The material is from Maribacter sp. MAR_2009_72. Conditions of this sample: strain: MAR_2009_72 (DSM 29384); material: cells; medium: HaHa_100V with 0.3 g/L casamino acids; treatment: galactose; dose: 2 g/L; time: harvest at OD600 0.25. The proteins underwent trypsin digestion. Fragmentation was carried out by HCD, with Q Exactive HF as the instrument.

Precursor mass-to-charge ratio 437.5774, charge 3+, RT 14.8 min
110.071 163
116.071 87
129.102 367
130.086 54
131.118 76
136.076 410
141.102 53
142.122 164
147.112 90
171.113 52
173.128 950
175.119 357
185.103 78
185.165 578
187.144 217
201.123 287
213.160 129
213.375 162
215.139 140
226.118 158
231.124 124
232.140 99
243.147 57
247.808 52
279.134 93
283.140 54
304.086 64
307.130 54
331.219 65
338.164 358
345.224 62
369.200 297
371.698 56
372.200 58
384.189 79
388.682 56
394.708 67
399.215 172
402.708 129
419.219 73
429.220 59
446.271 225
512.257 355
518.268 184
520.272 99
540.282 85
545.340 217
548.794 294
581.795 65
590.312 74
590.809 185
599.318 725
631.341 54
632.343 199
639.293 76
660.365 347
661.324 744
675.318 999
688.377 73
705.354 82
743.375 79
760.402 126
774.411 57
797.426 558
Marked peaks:
y1	175.119
y3	345.224
y4	446.271
y5	545.340
y6	660.365
y7	797.426
y7++	399.215
y10++	548.794
y11++	599.318
b2	215.139
y10-NH3++	540.282
y11-H2O++	590.312
y11-NH3++	590.809
a2	187.144
imm(H)	110.071
Suggested sequence: ITGNKHDVTGIR (0.99)
Calculated mass: 1309.7102 Da; Precursor mass error: +0.1 ppm; Bond coverage: 8 of 11; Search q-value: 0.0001; Observed mass: 1309.710 Da; Order not shown by the fragments: G3-K5, G10-I11